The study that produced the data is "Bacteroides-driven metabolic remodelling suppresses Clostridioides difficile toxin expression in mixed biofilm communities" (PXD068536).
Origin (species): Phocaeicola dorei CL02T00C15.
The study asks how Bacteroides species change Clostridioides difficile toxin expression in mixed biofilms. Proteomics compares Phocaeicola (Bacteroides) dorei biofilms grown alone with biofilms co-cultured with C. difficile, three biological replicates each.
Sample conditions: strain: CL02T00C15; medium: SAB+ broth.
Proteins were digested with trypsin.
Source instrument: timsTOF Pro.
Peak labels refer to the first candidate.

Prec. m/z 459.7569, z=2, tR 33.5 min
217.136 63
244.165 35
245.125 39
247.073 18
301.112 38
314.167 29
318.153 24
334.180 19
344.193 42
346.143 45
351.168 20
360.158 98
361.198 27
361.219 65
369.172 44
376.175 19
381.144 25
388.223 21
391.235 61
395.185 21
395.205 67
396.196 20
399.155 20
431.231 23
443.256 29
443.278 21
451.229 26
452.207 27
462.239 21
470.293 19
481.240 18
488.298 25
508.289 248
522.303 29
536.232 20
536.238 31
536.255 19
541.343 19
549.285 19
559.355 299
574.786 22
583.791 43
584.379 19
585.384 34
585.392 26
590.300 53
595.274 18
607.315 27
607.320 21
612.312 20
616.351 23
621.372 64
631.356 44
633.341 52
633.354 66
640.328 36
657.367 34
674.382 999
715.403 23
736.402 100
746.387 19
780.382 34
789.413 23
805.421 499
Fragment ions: 361.219 is y3 +VSR; 559.355 is y5 +VV; 674.382 is y6 +D; 805.421 is y7 +M; 360.158 is b3 +IMD; 657.367 is b6 +VVV; 245.125 is y2-NH3; 344.193 is y3-NH3; 443.256 is y4-NH3; 541.343 is y5-H2O; 217.136 is a2; 247.073 is int. MD; 346.143 is int. MDV
Call: IMDVVVSR - confident
Elemental formula: C39H71N11O12S
Precursor error: -1.3 ppm
Measured neutral mass: 917.499 Da
Residues the ladder does not order: S7-R8